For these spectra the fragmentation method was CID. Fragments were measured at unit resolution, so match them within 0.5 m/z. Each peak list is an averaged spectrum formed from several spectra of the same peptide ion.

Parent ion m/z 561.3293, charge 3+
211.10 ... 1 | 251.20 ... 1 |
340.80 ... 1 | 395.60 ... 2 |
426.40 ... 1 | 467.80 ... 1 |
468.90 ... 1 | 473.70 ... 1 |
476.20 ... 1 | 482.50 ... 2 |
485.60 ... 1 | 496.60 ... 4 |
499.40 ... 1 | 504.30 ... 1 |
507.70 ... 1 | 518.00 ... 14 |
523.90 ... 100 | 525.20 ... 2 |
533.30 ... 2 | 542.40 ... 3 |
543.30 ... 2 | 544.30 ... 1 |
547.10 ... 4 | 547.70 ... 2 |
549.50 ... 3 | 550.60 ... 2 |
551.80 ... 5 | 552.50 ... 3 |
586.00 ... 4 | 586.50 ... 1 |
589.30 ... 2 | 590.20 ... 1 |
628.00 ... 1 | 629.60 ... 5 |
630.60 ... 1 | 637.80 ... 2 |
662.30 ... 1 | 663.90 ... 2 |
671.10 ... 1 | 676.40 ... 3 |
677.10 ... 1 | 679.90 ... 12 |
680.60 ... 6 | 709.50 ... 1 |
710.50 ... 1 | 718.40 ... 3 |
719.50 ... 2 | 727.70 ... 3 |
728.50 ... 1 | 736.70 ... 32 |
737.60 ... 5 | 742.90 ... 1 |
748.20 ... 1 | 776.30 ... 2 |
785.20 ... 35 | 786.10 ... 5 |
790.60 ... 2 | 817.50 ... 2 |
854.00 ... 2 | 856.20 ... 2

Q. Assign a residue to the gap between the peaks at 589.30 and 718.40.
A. A difference of 129.10 is observed; it matches glutamate (E), residue mass 129.04.

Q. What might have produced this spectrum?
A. IPLTSPQKVELTVEK, secure, 99%

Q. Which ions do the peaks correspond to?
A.
- y5, 589.30
- y6, 718.40
- y10^2, 586.00
- y11^2, 629.60
- y12^2, 679.90
- y13^2, 736.70
- y14^2, 785.20
- y14^3, 523.90
- y14-18^3 or y14-17^3, 518.00
- y5+i, 590.20
- y6+i, 719.50

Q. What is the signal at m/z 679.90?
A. m/z 679.90 is identified as y12^2, representing the last 12 residues (TSPQKVELTVEK), charge 2+.